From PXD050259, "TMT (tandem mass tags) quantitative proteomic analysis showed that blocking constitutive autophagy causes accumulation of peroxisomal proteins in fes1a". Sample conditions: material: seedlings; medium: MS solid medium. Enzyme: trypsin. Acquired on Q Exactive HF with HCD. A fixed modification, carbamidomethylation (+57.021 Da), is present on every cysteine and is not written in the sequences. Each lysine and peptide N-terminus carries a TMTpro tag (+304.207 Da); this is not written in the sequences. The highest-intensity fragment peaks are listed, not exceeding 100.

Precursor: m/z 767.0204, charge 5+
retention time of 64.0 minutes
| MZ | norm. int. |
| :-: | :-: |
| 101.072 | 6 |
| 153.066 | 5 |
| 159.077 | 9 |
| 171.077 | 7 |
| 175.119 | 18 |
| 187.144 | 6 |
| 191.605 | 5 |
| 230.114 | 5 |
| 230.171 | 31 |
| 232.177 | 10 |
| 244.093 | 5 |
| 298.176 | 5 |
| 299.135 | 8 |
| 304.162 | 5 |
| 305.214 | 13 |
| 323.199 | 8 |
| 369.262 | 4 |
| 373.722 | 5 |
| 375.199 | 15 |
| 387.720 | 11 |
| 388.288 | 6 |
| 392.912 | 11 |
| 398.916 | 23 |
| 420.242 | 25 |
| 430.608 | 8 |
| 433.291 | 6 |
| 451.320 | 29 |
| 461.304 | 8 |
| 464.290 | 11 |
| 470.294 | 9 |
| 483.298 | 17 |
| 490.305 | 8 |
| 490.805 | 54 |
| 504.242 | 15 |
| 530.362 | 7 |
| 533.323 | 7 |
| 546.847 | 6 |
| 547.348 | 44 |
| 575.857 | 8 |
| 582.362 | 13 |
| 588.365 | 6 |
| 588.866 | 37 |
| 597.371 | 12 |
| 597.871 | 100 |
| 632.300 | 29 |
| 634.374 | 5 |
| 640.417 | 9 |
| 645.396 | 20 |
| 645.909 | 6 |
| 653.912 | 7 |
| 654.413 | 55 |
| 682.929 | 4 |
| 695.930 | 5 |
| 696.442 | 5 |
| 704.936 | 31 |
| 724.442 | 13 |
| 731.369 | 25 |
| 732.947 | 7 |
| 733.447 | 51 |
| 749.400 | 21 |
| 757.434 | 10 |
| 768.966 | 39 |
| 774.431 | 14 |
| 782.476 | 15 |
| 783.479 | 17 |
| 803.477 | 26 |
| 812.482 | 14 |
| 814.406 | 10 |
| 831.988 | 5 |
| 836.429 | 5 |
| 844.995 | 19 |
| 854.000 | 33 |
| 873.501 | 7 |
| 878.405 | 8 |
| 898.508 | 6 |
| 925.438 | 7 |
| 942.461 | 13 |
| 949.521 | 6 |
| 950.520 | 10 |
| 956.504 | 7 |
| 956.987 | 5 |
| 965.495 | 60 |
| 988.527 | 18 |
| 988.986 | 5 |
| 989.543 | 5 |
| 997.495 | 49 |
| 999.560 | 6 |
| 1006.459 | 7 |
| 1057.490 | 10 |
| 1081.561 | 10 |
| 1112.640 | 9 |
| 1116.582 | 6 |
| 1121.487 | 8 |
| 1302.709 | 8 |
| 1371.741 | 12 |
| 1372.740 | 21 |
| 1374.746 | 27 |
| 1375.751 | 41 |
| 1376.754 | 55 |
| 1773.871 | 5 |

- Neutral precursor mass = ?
  (m/z − 1.00728) × 5 = 3830.066 Da.

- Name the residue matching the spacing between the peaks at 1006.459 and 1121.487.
  The interval measures 115.028 and matches aspartate (D), residue mass 115.027.

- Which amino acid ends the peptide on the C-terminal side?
  Arginine, written R.

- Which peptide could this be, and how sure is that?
  KQDITITGASTLPKDEVDQM(ox)VQEAER, 99%

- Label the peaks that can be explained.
  101.072	immonium Q
159.077	int(TG)
175.119	y1+
230.114	int(TGA)
244.093	int(QD)
304.162	y2+
305.214	tag ion
369.262	b1++
375.199	y3+
433.291	b2++
490.805	b3++
504.242	y4+
530.362	int(PK)
547.348	b4++
588.866	b5-H2O++
597.871	b5++
632.300	y5+
654.413	b6++
695.930	b7-H2O++
704.936	b7++
724.442	b8-H2O++
731.369	y6+
733.447	b8++
768.966	b9++
774.431	int(PKDE)
803.477	b10-H2O++
812.482	b10++
814.406	y7-CH4SO+
854.000	b11-H2O++
873.501	int(PKDEV)
878.405	y7+
942.461	y8-CH4SO+
965.495	y14-CH4SO++
988.527	int(PKDEVD)
988.986	y14-NH3++
997.495	y14++
1006.459	y8+
1057.490	y9-CH4SO+
1121.487	y9+
Probably co-isolated: DLTDSLMK, 2+, precursor 765.94. Ions: y1+ 451.320, b2+ 533.323, y2+ 582.362, b3+ 634.374, b4+ 749.400, y4+ 782.476, b5+ 836.429, b6+ 949.521